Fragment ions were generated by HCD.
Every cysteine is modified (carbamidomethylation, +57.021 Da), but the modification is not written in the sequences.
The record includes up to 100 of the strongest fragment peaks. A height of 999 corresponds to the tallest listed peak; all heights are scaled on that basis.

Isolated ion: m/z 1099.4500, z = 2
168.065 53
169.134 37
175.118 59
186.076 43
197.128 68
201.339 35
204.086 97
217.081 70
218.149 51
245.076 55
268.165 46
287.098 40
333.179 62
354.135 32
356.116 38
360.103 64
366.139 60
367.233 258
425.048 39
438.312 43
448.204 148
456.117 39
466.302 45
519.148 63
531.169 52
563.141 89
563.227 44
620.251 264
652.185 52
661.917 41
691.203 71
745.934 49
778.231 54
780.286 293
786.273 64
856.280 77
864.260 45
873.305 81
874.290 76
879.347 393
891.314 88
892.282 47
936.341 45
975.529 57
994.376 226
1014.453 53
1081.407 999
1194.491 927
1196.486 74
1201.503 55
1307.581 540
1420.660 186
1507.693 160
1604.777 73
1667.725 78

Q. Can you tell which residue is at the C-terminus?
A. Lysine, K.

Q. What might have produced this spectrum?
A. DEDGNCSLIISDVCGDDDAK
P(correct): 99%

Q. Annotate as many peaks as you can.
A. a2 217.081, y2 218.149, b2 245.076, DGN internal 287.098, y3 333.179, b3 360.103, y4 448.204, b5 531.169, y5 563.227, y6 620.251, b6 691.203, b7 778.231, y7 780.286, b8-H2O 873.305, b8-NH3 874.290, y8 879.347, b8 891.314, y9 994.376, y10 1081.407, y11 1194.491, y12 1307.581, y13 1420.660, y14 1507.693, y15 1667.725

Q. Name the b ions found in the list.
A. b2, b3, b5, b6, b7 and b8.

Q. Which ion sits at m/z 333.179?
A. m/z 333.179 corresponds to y3, i.e. the last 3 residues (DAK), charge 1+.

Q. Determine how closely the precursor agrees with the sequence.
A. The calculated m/z equals 1099.4466; accordingly, the error equals +3.1 ppm.